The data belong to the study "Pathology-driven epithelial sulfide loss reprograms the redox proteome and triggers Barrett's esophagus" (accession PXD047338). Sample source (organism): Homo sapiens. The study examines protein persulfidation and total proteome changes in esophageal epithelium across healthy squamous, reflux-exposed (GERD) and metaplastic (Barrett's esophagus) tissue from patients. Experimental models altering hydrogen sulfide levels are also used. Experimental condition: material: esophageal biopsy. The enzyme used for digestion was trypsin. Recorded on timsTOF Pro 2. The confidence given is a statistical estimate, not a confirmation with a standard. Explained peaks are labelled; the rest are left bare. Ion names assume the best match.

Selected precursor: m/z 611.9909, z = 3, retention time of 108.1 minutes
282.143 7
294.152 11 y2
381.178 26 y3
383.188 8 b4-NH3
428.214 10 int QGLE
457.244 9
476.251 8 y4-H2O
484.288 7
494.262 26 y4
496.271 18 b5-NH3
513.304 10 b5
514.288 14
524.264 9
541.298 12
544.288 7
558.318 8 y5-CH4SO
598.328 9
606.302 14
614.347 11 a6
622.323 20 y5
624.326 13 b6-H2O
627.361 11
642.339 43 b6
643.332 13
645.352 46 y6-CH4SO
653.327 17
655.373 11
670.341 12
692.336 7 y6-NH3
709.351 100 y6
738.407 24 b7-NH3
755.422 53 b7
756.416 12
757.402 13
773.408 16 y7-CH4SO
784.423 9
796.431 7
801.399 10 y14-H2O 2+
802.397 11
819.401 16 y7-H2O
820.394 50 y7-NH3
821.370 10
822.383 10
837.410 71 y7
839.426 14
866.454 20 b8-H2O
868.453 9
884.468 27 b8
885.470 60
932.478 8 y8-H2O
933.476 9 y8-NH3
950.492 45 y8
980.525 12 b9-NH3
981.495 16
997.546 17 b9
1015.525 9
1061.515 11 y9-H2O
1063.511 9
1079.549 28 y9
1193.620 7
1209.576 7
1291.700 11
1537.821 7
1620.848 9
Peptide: TLQGLEIELQSQLSM[+15.9949]K (prob. 50%); or TIQGLEIELQSQLSM[+15.9949]K (prob. 50%)
I/L variants: identical fragment masses.